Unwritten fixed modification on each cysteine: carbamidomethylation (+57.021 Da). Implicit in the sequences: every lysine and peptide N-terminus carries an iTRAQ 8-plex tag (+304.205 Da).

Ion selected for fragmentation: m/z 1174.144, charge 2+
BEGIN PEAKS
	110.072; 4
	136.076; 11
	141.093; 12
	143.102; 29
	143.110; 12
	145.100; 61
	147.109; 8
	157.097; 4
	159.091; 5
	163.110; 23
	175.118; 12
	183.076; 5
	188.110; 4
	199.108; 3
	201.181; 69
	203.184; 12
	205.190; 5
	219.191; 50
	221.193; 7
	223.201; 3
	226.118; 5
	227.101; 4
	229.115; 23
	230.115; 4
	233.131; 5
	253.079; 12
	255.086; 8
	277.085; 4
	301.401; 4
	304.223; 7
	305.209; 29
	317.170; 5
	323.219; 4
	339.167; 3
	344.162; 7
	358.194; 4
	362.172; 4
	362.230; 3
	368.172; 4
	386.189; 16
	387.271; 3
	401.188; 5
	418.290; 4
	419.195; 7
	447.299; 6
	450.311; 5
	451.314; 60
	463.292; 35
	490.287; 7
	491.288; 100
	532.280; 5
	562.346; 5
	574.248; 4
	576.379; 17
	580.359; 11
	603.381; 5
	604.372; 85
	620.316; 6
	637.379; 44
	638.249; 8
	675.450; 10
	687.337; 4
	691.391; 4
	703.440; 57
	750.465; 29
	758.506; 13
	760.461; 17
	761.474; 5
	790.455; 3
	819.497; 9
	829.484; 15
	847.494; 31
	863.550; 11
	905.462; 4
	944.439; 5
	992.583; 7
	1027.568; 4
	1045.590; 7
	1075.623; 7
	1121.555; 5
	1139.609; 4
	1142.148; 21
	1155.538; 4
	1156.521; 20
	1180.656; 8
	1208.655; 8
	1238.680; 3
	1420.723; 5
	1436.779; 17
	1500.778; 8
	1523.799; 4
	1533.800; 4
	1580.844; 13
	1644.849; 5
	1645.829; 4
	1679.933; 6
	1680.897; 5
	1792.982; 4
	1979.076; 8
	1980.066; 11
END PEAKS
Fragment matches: 451.314 = y1 +K; 580.359 = y2 +E; 637.379 = y3 +G; 750.465 = y4 +L; 863.550 = y5 +I; 992.583 = y6 +E; 1139.609 = y7 +M(+15.99); 1500.778 = y10 +PTY; 1644.849 = y12 +GS; 491.288 = b1 +W; 604.372 = b2 +L; 703.440 = b3 +V; 760.461 = b4 +G; 847.494 = b5 +S; 1045.590 = b7 +PT; 1208.655 = b8 +Y; 562.346 = y2-18; 1075.623 = y7-64; 1238.680 = y8-64; 1436.779 = y10-64; 1580.844 = y12-64; 1792.982 = y14-64; 829.484 = b5-18; 1027.568 = b7-18; 463.292 = a1; 576.379 = a2; 675.450 = a3; 819.497 = a5; 1180.656 = a8; 157.097 = internal-VG; 199.108 = internal-PT; 277.085 = internal-M(+15.99)E; 362.172 = internal-PTY; 638.249 = internal-PTYM(+15.99)E; 136.076 = Y immonium; 159.091 = W immonium; 305.209 = whole tag
Suggested sequence: WLVGSPTYM(+15.99)EILGEK 99%
Formula: C94[13C]14H171N23[15N]2O30S
Theoretical neutral mass: 2346.2755 Da
Explained intensity: 53%
Backbone bonds with an ion: 13 of 14
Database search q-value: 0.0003
Source protein: Leucine rich repeat only protein 3 (A0A2R3SJZ5)
Location: 316-330
Protein's organism: Penaeus vannamei

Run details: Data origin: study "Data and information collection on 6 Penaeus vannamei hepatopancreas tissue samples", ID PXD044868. Material from Penaeus vannamei was analysed. Experimental condition: material: hepatopancreas; treatment: white spot syndrome virus infection; time: 12 h post infection. The peptides result from digestion with trypsin. Data were collected on Q Exactive HF.